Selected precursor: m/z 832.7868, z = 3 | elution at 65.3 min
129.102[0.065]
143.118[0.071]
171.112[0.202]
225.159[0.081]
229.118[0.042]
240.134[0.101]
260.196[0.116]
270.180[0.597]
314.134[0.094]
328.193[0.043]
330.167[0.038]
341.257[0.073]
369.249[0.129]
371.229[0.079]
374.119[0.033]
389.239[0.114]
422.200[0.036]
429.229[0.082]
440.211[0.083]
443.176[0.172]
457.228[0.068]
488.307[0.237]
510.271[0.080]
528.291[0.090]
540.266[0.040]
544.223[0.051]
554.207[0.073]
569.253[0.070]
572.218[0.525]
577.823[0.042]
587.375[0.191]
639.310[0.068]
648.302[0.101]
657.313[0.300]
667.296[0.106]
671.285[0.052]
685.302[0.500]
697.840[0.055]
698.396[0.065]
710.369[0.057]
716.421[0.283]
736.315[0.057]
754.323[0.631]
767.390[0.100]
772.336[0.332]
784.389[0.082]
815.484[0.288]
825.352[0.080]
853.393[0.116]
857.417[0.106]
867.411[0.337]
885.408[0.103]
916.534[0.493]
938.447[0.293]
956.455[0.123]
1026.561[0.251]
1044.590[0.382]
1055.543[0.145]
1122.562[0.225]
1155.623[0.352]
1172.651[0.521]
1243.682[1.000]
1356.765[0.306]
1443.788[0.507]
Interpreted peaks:
m/z 260.20: y2
m/z 389.24: y3
m/z 488.31: y4
m/z 587.38: y5
m/z 716.42: y6
m/z 815.48: y7
m/z 916.53: y8
m/z 1044.59: y9
m/z 1172.65: y10
m/z 1243.68: y11
m/z 1356.77: y12
m/z 171.11: b2
m/z 270.18: b3
m/z 369.25: b4
m/z 371.23: y3-H2O
m/z 1155.62: y10-NH3
m/z 577.82: y10-H2O^2
m/z 1055.54: y19-H2O^2
m/z 1122.56: b11-H2O
m/z 143.12: a2
m/z 341.26: a4
m/z 229.12: internal VE
m/z 314.13: internal PTD
m/z 330.17: internal ELS
m/z 374.12: internal DEE
m/z 443.18: internal PTDE
m/z 457.23: internal EVVE
m/z 572.22: internal PTDEE
m/z 685.30: internal PTDEEL
Possible identities:
- AVVVPTDEELSIAQQTVEVVEKL (prob. 0.99)
Chemical formula: C110H186N26O39
Monoisotopic mass: 2495.3371 Da
Precursor error: +0.6 ppm
Matched intensity: 60%
Bond coverage: 14 of 22
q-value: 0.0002
Protein match: Probable acetate kinase (PPAR00522_LOCUS19293, A0A7S0VF08)
Protein positions: 390-412

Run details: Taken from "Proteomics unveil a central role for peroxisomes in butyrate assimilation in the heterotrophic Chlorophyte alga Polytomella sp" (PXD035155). Material from Polytomella sp. SAG 198.80 was analysed. Experimental condition: strain: SAG 198.80; material: cells; medium: HAP medium with acetate (1 gC/L); time: exponential growth phase. Digested with trypsin. The experiment used Q Exactive HF as its mass spectrometer.